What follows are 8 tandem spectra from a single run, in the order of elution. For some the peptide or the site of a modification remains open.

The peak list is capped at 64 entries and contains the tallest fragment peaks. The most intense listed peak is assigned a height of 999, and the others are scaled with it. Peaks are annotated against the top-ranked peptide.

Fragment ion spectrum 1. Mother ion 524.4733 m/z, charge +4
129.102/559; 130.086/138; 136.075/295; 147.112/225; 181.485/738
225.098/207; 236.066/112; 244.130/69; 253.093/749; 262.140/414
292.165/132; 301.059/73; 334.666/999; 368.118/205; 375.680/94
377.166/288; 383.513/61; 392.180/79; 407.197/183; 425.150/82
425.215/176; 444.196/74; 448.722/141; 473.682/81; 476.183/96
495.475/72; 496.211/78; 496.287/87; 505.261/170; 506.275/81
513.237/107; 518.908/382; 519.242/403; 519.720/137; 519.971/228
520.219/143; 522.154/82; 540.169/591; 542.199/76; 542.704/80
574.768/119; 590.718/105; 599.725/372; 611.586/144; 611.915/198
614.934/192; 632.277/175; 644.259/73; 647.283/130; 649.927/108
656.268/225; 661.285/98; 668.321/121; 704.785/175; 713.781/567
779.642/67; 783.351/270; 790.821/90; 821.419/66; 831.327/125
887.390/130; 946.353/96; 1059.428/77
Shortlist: no peptide assigned
Precursor neutral mass: 2093.864 Da

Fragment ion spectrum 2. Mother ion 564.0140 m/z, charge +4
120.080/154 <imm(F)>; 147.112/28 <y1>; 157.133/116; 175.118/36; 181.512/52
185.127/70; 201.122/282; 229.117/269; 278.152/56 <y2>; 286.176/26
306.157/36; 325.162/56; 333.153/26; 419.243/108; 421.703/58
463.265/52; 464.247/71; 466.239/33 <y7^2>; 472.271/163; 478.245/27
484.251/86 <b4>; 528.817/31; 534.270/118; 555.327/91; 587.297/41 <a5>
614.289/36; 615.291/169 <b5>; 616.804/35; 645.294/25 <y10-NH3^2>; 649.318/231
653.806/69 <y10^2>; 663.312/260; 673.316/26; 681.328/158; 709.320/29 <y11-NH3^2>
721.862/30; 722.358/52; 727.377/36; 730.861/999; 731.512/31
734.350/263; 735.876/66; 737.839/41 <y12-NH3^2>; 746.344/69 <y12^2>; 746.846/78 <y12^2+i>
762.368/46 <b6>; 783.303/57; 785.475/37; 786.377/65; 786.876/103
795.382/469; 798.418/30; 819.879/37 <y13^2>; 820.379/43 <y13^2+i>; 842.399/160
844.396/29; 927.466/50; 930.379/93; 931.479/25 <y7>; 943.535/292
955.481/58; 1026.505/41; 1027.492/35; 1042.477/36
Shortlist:
* RPETMFGQTNC[Carbamidomethyl]WVRPDMK | 90%
Modifications: carbamidomethylation on C11
Molecular formula: C96H149N29O28S3
Protein match: Leucine--tRNA ligase, cytoplasmic (LARS1, Q9P2J5)
Protein positions: 295-312
Precursor neutral mass: 2252.027 Da
Cleavage: one end was not made by the enzyme

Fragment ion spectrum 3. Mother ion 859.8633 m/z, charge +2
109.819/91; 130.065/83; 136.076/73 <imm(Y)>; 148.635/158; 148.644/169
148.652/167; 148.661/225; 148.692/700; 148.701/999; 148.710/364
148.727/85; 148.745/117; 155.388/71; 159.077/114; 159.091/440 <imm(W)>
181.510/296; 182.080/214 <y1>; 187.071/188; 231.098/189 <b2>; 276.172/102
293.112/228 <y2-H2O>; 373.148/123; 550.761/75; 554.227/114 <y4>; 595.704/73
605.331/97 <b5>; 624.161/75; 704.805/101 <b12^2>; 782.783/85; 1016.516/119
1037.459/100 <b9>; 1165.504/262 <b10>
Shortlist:
* TEFKVDSDDQWGEY | 90%
Modifications: none
Molecular formula: C76H103N17O29
Protein match: Basigin (BSG, P35613)
Protein positions: 188-201
Precursor neutral mass: 1717.712 Da
Cleavage: one end was not made by the enzyme

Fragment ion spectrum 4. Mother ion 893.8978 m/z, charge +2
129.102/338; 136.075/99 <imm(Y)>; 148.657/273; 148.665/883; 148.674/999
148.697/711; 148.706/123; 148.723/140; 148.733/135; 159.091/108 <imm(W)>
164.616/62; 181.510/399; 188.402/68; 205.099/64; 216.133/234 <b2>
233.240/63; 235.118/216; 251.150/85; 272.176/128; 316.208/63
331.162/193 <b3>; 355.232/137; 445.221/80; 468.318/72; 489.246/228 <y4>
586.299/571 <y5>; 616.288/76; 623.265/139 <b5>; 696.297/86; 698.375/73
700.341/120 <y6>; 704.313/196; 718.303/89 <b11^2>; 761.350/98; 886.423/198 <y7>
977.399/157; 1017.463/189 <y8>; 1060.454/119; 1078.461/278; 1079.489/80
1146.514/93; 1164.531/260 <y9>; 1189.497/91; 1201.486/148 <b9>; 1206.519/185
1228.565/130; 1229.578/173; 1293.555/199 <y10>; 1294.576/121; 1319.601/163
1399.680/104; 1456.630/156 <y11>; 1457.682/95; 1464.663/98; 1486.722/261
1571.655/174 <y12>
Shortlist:
* SKDYEFMWNPHLGY | 99%
Modifications: none
Molecular formula: C84H111N19O23S
Protein match: Creatine kinase B-type (CKB, P12277)
Protein positions: 266-279
Precursor neutral mass: 1785.781 Da
Cleavage: one end was not made by the enzyme

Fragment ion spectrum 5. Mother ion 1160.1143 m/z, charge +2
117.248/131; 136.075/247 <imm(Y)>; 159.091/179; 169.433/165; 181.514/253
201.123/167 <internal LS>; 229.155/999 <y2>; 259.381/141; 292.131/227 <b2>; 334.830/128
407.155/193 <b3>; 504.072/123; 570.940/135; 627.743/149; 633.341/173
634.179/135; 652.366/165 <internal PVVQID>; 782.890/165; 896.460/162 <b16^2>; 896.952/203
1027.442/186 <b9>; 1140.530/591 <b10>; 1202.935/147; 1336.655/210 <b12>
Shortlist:
* YQDTPGVEHIPVVQIDLSVPL | 90%
Modifications: none
Molecular formula: C106H167N25O33
Protein match: AP-3 complex subunit delta-1 (AP3D1, O14617)
Protein positions: 693-713
Precursor neutral mass: 2318.214 Da
Cleavage: one end was not made by the enzyme

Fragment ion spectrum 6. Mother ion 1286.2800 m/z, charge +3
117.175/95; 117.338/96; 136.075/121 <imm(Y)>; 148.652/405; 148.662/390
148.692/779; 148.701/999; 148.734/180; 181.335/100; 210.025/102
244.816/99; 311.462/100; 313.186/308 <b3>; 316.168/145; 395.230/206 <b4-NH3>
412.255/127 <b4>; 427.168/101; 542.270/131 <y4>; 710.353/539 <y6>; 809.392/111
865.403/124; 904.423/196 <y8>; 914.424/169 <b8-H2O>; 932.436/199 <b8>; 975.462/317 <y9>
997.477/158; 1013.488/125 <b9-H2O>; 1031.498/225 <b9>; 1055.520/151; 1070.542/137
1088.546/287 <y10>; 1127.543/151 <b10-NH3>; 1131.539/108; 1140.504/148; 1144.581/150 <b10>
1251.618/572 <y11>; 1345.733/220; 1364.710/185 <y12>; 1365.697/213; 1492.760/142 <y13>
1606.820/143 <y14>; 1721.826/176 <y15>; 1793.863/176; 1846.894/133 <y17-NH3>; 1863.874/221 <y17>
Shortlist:
* QALVEFEDVLGAC[Carbamidomethyl]NAVNYAADNQIYIAGHPAFVNY | 90%
Modifications: carbamidomethylation on C13
Molecular formula: C174H254N44O54S
Protein match: Heterogeneous nuclear ribonucleoprotein L (HNRNPL, P14866)
Protein positions: 139-173
Precursor neutral mass: 3855.818 Da
Cleavage: one end was not made by the enzyme

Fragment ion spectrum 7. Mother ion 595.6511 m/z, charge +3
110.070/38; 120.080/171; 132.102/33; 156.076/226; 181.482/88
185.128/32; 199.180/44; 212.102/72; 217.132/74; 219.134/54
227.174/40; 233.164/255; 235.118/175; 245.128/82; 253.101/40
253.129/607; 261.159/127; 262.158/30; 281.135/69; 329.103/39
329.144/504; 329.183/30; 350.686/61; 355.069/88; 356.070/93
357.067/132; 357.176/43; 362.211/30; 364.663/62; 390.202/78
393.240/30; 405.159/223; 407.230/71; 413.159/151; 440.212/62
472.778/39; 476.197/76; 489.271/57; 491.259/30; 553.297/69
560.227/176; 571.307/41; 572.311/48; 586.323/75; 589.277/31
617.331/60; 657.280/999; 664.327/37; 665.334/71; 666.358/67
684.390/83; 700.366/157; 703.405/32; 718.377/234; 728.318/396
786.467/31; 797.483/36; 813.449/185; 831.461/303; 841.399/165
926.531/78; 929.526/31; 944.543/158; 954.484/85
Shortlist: not identified
Precursor neutral mass: 1783.931 Da

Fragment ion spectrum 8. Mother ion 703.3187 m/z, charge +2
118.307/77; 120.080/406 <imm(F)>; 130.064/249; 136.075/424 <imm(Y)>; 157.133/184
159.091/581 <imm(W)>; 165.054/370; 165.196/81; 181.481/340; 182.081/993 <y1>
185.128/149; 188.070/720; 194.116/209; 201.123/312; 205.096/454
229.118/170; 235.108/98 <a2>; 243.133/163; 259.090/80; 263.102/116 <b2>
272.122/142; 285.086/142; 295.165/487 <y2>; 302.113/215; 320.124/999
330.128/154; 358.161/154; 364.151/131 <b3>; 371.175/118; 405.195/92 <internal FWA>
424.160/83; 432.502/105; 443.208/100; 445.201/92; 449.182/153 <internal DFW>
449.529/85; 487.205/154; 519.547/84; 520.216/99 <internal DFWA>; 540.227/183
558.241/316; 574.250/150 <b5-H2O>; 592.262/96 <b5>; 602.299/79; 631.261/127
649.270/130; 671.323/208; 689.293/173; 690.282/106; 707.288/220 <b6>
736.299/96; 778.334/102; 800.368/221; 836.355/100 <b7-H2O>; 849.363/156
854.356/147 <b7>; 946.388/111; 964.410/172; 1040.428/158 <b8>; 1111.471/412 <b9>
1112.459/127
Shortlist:
* FDTVEDFWALY | 99%
Modifications: none
Molecular formula: C69H88N12O20
Protein match: Eukaryotic translation initiation factor 4E (EIF4E, P06730)
Protein positions: 66-76
Precursor neutral mass: 1404.623 Da
Cleavage: one end was not made by the enzyme

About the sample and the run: Species: Homo sapiens. The study asks which post-translational modifications leucyl-tRNA synthetase (LARS) acquires when cells are stimulated with amino acids, linked to its lysosomal, mTORC1-activating role. FLAG-tagged LARS expressed in HEK293T cells was affinity-purified after 24 h amino acid starvation or after 1 h amino acid restimulation, and the LARS gel band was analysed for phosphorylation. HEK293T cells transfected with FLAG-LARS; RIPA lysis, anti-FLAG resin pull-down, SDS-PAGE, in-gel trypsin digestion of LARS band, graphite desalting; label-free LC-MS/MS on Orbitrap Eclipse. Recorded for this sample: strain: HEK293T; material: cells; genotype: overexpression of FLAG-tagged LARS; extract: anti-FLAG affinity purification, in-gel digest of LARS band. Digestion: trypsin. Instrument used: Orbitrap Eclipse.